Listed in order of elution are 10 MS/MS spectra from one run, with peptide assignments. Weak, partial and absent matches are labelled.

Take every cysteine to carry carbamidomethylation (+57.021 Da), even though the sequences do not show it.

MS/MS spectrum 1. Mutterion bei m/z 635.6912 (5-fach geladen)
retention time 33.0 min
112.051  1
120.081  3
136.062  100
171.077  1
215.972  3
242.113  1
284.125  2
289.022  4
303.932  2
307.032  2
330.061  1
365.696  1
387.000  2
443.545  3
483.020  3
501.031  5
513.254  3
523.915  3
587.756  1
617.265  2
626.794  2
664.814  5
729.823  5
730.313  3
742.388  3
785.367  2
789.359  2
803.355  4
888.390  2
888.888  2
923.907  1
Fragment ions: none
Suggested sequence: no confident match

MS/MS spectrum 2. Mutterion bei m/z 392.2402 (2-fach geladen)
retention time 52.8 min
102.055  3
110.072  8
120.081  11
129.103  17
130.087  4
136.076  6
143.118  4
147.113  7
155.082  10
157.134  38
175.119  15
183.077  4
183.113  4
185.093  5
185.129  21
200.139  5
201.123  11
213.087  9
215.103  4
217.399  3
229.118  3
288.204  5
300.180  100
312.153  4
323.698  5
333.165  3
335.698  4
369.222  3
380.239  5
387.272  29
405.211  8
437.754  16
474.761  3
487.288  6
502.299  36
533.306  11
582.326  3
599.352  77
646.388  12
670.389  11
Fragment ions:
  175.119 y1 +R
  288.204 y2 +L
  387.272 y3 +V
  502.299 y4 +D
  599.352 y5 +P
  300.180 y5^2+
  670.389 y6 +A
  335.698 y6^2+
  185.129 b2 +IA
  582.326 y5-NH3
  157.134 a2
  185.093 int. PD-CO
  213.087 int. PD
  215.103 int. DV
Suggested sequence: IAPDVLR
Confidence: 95%

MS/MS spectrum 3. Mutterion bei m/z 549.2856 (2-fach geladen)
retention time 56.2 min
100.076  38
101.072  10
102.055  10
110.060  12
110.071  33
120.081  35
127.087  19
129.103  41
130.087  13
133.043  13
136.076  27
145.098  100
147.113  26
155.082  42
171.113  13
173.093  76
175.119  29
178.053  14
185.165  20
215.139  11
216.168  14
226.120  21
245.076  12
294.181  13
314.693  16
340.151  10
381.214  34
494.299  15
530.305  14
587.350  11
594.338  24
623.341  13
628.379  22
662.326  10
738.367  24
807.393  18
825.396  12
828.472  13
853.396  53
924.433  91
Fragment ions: none
Suggested sequence: not identified
A peptide near this m/z would explain some peaks: ATADDELSFK [z=2] - y1 147.113, b2 173.093, y2 294.181, y3 381.214, y4 494.299, y5 623.341, y6 738.367, y7 853.396, y8 924.433

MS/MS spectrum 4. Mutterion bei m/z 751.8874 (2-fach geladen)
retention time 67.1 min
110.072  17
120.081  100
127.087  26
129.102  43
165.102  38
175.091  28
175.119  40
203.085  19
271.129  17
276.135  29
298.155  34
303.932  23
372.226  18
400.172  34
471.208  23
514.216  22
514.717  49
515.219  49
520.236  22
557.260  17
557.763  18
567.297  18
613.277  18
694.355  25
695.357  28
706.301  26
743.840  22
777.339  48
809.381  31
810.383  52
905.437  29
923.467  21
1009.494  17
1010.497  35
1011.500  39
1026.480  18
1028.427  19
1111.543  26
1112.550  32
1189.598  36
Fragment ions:
  809.381 b6
  1009.494 b8 +IS
  129.102 y1-H2O
  905.437 b7-NH3
  120.081 F immonium
Suggested sequence: KFMWSEISYLAK
Confidence: 20%
Lower-ranked matches: IYHSEERVGKER, 20%

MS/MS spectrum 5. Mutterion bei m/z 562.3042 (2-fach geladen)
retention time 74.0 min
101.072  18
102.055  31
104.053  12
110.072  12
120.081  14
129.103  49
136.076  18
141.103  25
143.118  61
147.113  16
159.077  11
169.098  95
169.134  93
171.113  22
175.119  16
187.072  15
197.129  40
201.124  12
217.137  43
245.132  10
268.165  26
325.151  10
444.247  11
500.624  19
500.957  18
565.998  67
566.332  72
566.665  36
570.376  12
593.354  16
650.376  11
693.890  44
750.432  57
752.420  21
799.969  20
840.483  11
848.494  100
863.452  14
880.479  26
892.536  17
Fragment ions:
  147.113 y1 +K
  201.124 b2 +TV
  129.103 y1-H2O
  101.072 Q immonium
  102.055 E immonium
  136.076 Y immonium
Suggested sequence: TVGLQSVYEK
Confidence: 20%
Lower-ranked matches: LSDKVVTSM(ox)K, 5%

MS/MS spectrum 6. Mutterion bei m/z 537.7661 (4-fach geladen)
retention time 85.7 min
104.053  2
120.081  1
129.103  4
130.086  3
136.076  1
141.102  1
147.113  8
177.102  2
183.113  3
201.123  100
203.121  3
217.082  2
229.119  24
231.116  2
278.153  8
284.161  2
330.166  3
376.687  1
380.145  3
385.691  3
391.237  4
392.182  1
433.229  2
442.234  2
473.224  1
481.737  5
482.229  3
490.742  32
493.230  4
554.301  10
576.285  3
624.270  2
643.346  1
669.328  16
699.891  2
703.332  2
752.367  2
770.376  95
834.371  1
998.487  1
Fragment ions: none
Suggested sequence: unassigned

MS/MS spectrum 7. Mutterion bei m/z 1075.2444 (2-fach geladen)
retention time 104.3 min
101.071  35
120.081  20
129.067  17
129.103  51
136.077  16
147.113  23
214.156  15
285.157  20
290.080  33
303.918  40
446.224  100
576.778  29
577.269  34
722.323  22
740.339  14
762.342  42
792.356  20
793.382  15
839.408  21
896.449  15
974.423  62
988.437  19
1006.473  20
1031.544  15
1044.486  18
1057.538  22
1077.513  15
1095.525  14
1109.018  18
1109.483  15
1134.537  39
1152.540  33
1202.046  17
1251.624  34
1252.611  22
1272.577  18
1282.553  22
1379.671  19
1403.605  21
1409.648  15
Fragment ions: none
Suggested sequence: unknown

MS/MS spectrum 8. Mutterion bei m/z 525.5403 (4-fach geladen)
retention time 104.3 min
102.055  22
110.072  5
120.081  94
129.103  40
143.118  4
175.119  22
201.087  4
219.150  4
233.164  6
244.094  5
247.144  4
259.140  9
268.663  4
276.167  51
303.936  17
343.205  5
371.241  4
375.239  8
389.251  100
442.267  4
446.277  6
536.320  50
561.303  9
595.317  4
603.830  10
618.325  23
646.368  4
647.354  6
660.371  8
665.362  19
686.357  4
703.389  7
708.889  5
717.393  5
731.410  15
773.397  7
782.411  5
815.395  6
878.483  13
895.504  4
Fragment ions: none
Suggested sequence: no peptide assigned

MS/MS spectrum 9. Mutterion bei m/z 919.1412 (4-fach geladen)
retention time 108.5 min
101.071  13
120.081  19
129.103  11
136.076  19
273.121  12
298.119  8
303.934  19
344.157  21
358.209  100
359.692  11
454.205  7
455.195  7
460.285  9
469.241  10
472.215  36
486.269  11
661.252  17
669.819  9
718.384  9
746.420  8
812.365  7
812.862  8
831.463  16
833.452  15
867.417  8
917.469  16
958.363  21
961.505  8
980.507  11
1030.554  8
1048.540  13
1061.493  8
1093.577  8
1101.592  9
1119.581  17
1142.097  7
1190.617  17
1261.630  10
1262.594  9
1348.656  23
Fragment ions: none
Suggested sequence: unassigned

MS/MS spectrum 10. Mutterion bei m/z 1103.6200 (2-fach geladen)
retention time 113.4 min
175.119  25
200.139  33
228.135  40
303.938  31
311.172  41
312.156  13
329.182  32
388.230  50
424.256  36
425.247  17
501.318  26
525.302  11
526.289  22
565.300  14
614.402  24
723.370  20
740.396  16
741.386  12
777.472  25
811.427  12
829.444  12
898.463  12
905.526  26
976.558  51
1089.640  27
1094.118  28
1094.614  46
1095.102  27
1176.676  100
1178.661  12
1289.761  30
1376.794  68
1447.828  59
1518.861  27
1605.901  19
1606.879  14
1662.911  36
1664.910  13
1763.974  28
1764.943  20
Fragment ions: none
Suggested sequence: none found

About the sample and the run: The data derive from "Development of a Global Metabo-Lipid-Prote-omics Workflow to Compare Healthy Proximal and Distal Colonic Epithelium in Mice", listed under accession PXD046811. This one is from Mus musculus. Sample details: genotype: wild type; health: healthy. The digesting enzyme was trypsin. Fragmentation: HCD; instrument: Q Exactive HF-X.